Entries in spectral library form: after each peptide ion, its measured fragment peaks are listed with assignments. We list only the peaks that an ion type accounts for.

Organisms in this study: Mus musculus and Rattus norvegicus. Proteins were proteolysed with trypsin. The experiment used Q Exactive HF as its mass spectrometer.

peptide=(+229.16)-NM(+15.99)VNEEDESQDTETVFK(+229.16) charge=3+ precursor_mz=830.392
120.080 = 4 <immonium F>
198.086 = 4 <int. SQ-18>
216.097 = 7 <int. SQ>
226.080 = 3 <int. NE-18>
227.065 = 3 <int. ED-18>
230.169 = 47 <tag ion>
244.091 = 4 <int. NE>
245.075 = 6 <int. ED>
316.216 = 6 <a1>
331.123 = 6 <int. SQD>
344.211 = 26 <b1>
376.274 = 35 <y1>
427.248 = 12 <b2-64>
491.246 = 18 <b2>
523.341 = 100 <y2>
526.316 = 5 <b3-64>
590.313 = 19 <b3>
622.409 = 18 <y3>
704.355 = 14 <b4>
723.455 = 31 <y4>
833.394 = 7 <b5>
852.504 = 8 <y5>
953.542 = 5 <y6>
962.447 = 7 <b6>
1077.467 = 7 <b7>
1206.501 = 26 <b8>
1293.534 = 6 <b9>
1421.596 = 6 <b10>
Reliability: secure, 99%

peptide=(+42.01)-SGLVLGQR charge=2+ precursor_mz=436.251
112.086 = 5 <immonium R-17>
143.117 = 21 <int. GL-28>
158.091 = 13 <y1-17>
169.060 = 29 <b2-18>
171.112 = 9 <int. GL>
175.118 = 39 <y1>
185.164 = 16 <int. LV-28>
186.086 = 13 <int. GQ>
187.070 = 6 <b2>
213.158 = 7 <int. LV>
270.180 = 5 <int. GLV>
272.159 = 34 <a3>
282.143 = 4 <b3-18>
286.149 = 9 <y2-17>
299.169 = 4 <int. LGQ>
300.153 = 52 <b3>
303.176 = 4 <y2>
343.170 = 11 <y3-17>
360.197 = 58 <y3>
371.227 = 1 <a4>
398.238 = 1 <int. VLGQ>
399.221 = 12 <b4>
455.269 = 2 <y4-18>
456.253 = 9 <y4-17>
473.280 = 100 <y4>
555.324 = 4 <y5-17>
572.348 = 97 <y5>
685.432 = 3 <y6>
742.450 = 9 <y7>
Reliability: secure, 99%

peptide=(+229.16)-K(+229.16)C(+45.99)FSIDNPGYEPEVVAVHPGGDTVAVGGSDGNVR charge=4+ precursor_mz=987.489
110.071 = 73 <immonium H>
136.075 = 37 <immonium Y>
155.081 = 26 <int. PG>
172.070 = 10 <int. GN>
175.118 = 22 <y1>
199.106 = 22 <int. EP-28>
212.101 = 10 <int. NP>
227.101 = 60 <int. EP>
230.169 = 44 <tag ion>
235.117 = 13 <int. HP>
318.142 = 9 <int. PGY>
326.169 = 40 <int. PEV>
327.128 = 22 <int. DNP>
368.714 = 8 <b2(2+)>
425.237 = 11 <int. PEVV>
442.248 = 13 <b3(2+)>
445.249 = 53 <y4>
447.184 = 13 <int. PGYE>
485.763 = 17 <b4(2+)>
496.273 = 12 <int. PEVVA>
542.304 = 14 <b5(2+)>
587.425 = 11 <b1>
599.818 = 100 <b6(2+)>
648.327 = 11 <b7-17(2+)>
648.824 = 12 <b7-17(2+)+i>
656.840 = 71 <b7(2+)>
705.366 = 8 <b8(2+)>
725.363 = 14 <b9-17(2+)>
729.347 = 24 <y16(2+)>
733.876 = 35 <b9(2+)>
761.350 = 25 <y8>
797.874 = 12 <y17(2+)>
798.381 = 15 <y17(2+)+i>
815.408 = 23 <b10(2+)>
860.419 = 13 <y9>
879.929 = 65 <b11(2+)>
931.453 = 19 <y10>
983.230 = 25 <precursor-17(4+)>
983.482 = 19 <precursor-17(4+)+i>
992.977 = 12 <b13(2+)>
993.479 = 18 <b13(2+)+i>
1042.510 = 12 <b14(2+)>
1092.046 = 10 <b15(2+)>
1095.048 = 23 <y23(2+)>
1127.563 = 18 <b16(2+)>
1131.572 = 15 <y12>
1198.634 = 17 <b6>
1269.612 = 8 <y26(2+)>
1312.674 = 25 <b7>
1318.146 = 11 <y27(2+)>
1360.640 = 9 <y15>
1457.692 = 75 <y16>
1594.751 = 17 <y17>
Reliability: secure, 99%

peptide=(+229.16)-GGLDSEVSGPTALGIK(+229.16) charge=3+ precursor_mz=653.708
155.081 = 7 <int. GP>
171.112 = 12 <int. GL>
173.091 = 7 <int. TA>
181.096 = 25 <int. PT-18>
199.107 = 7 <int. PT>
230.169 = 72 <tag ion>
238.117 = 22 <int. GPT-18>
256.127 = 4 <int. GPT>
344.212 = 11 <b2>
376.273 = 67 <y1>
429.300 = 12 <a3>
457.295 = 8 <b3>
489.357 = 36 <y2>
546.378 = 100 <y3>
572.321 = 59 <b4>
641.343 = 9 <b5-18>
659.349 = 27 <b5>
659.462 = 47 <y4>
730.500 = 10 <y5>
760.399 = 24 <a6>
788.394 = 65 <b6>
887.463 = 41 <b7>
928.598 = 7 <y7>
956.481 = 7 <b8-18>
974.493 = 26 <b8>
1013.502 = 11 <b9-18>
1031.515 = 29 <b9>
Reliability: secure, 99%

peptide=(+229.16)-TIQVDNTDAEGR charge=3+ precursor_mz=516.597
112.087 = 9 <immonium R-17>
158.091 = 27 <y1-17>
159.076 = 8 <int. DA-28>
173.091 = 8 <int. AE-28>
175.118 = 38 <y1>
187.070 = 6 <int. DA>
199.070 = 6 <int. TD-18>
201.086 = 6 <int. AE>
215.112 = 15 <y2-17>
216.096 = 7 <int. NT>
217.080 = 8 <int. TD>
230.076 = 5 <int. DN>
230.169 = 100 <tag ion>
232.139 = 43 <y2>
303.221 = 28 <a1>
331.216 = 91 <b1>
361.181 = 12 <y3>
416.304 = 20 <a2>
426.288 = 8 <b2-18>
432.218 = 52 <y4>
444.299 = 96 <b2>
544.363 = 9 <a3>
547.244 = 38 <y5>
572.358 = 98 <b3>
648.291 = 17 <y6>
671.427 = 14 <b4>
744.320 = 10 <y7-18>
745.310 = 11 <y7-17>
762.332 = 21 <y7>
786.452 = 24 <b5>
859.350 = 7 <y8-18>
860.333 = 19 <y8-17>
877.358 = 18 <y8>
900.495 = 7 <b6>
Reliability: secure, 99%